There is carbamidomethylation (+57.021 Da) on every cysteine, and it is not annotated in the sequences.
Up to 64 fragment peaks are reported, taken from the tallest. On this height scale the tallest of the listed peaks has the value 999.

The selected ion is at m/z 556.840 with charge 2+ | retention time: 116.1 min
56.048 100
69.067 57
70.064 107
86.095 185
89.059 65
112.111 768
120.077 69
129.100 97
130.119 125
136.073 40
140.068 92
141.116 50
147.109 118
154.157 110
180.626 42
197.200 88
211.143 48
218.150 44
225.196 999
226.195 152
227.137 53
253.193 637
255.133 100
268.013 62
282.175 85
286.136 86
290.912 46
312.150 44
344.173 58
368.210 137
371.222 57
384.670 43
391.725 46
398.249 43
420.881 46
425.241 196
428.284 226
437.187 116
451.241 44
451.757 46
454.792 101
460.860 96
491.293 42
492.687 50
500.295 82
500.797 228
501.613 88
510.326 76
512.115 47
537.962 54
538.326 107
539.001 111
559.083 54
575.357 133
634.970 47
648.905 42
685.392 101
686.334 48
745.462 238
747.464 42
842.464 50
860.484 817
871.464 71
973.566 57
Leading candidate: [Delta:H(2)C(2)]-ILDGLFPIAK, 70%
Observed mass: 1111.665 Da
Labelled peaks:
- y2, 218.150
- y4, 428.284
- y5, 575.357
- y7, 745.462
- y8, 860.484
- y9, 973.566
- b2, 253.193
- b4, 425.241
- b5, 538.326
- b6, 685.392
- a1, 112.111
- a2, 225.196
- a5, 510.326
- int(PI), 211.143
- imm P, 70.064
- imm L/I, 86.095

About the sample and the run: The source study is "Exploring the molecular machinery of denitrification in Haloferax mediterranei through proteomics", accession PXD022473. Sample from Haloferax mediterranei ATCC 33500. Peptides were produced with trypsin as the protease. Dissociation method: CID.